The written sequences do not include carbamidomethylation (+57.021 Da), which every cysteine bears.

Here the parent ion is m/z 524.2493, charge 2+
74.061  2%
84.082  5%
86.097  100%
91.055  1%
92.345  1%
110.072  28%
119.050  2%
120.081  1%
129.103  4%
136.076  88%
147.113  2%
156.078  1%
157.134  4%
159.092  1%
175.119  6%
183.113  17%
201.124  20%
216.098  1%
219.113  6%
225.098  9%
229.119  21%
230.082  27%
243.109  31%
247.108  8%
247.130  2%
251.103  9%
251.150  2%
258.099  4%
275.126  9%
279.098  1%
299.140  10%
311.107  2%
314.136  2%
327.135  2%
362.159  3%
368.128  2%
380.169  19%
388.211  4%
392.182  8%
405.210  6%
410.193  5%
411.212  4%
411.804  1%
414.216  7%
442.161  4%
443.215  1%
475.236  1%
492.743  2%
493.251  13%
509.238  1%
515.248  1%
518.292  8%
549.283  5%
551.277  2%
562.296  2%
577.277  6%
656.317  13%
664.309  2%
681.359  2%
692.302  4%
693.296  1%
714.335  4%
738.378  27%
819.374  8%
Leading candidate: IDYYLHHS
Estimated probability: 0.98
Theoretical neutral mass: 1046.4821 Da
Bond coverage: 5 of 7
Residues whose order the peaks leave open: I1-D2, H7-S8
Fragment ions:
74.061  2% (unassigned)
84.082  5% (unassigned)
86.097  100% (Imm-L/I)
91.055  1% (unassigned)
92.345  1% (unassigned)
110.072  28% (Imm-H)
119.050  2% (unassigned)
120.081  1% (unassigned)
129.103  4% (unassigned)
136.076  88% (Imm-Y)
147.113  2% (unassigned)
156.078  1% (unassigned)
157.134  4% (unassigned)
159.092  1% (unassigned)
175.119  6% (unassigned)
183.113  17% (unassigned)
201.124  20% (a2)
216.098  1% (unassigned)
219.113  6% (unassigned)
225.098  9% (y2-H2O)
229.119  21% (b2)
230.082  27% (unassigned)
243.109  31% (y2)
247.108  8% (unassigned)
247.130  2% (y4^2)
251.103  9% (internal-DY-CO)
251.150  2% (internal-LH)
258.099  4% (unassigned)
275.126  9% (internal-HH)
279.098  1% (internal-DY)
299.140  10% (internal-YY-CO)
311.107  2% (unassigned)
314.136  2% (unassigned)
327.135  2% (internal-YY)
362.159  3% (y3-H2O)
368.128  2% (unassigned)
380.169  19% (y3)
388.211  4% (internal-LHH)
392.182  8% (b3)
405.210  6% (unassigned)
410.193  5% (y6^2)
411.212  4% (unassigned)
411.804  1% (unassigned)
414.216  7% (internal-YLH)
442.161  4% (internal-DYY)
443.215  1% (unassigned)
475.236  1% (unassigned)
492.743  2% (unassigned)
493.251  13% (y4)
509.238  1% (unassigned)
515.248  1% (precursor-H2O^2)
518.292  8% (unassigned)
549.283  5% (unassigned)
551.277  2% (internal-YLHH)
562.296  2% (unassigned)
577.277  6% (internal-YYLH)
656.317  13% (y5)
664.309  2% (unassigned)
681.359  2% (unassigned)
692.302  4% (unassigned)
693.296  1% (unassigned)
714.335  4% (unassigned)
738.378  27% (unassigned)
819.374  8% (y6)

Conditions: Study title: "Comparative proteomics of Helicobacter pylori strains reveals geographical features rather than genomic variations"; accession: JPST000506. Digestion: trypsin.